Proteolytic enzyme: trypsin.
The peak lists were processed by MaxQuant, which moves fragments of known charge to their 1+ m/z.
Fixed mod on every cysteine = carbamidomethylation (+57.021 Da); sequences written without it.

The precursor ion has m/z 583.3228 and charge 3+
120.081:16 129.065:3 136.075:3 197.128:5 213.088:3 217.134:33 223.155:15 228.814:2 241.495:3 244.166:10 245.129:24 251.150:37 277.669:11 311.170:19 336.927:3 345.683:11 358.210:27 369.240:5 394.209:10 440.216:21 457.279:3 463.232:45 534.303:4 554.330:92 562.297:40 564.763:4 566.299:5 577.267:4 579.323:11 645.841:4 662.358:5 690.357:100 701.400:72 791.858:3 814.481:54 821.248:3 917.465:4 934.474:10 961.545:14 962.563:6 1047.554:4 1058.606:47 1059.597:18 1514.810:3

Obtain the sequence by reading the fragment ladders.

Neutral mass 1746.947 Da (precursor m/z 583.3228, 3+).

The y series goes from the C-terminus, and its starting value is water plus a proton (19.018):
y2 244.166: +225.148 = a mass that would fit K + P
y3 358.210: +114.044 = N
y4 457.279: +99.069 = V
y5 554.330: +97.051 = P
y6 701.400: +147.070 = F
y7 814.481: +113.081 = L/I
y8 961.545: +147.064 = F
y9 1058.606: +97.061 = P
Step from the final y ion to the whole peptide (MH+): 689.35 = a gap, not read here

b series, N-terminal residue first, counted from a proton (1.007):
b2 251.150: +250.143 = a mass that would fit H + L/I
b4 463.232: +212.082 = a mass that would fit D + P
b5 562.297: +99.065 = V
b6 690.357: +128.060 = Q
b8 934.474: +244.117 = a mass that would fit F + P, or L/I + M
b9 1047.554: +113.080 = L/I

Putting the steps together: {250.143}{212.082}VQPFLFPVN{225.148}. This is not a full sequence. I and L are not distinguished.

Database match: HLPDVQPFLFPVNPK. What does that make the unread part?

Gap 250.143 -> HL (250.143)
Gap 212.082 -> PD (212.080)
Gap 225.148 -> PK (225.148)
The whole peptide comes to 1746.946 Da, against 1746.947 measured.

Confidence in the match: firm
Interpreted peaks: 244.17 is y2, 358.21 is y3, 457.28 is y4, 554.33 is y5, 277.67 is y5++, 701.40 is y6, 814.48 is y7, 961.55 is y8, 1058.61 is y9, 251.15 is b2, 463.23 is b4, 562.30 is b5, 690.36 is b6, 345.68 is b6++, 394.21 is b7++, 934.47 is b8, 1047.55 is b9, 917.47 is b8-NH3, 223.16 is a2, 534.30 is a5, 662.36 is a6, 197.13 is internal PV, 213.09 is internal PD, 217.13 is internal PF-CO, 245.13 is internal PF, 311.17 is internal PVN, 440.22 is internal PDVQ, 120.08 is F immonium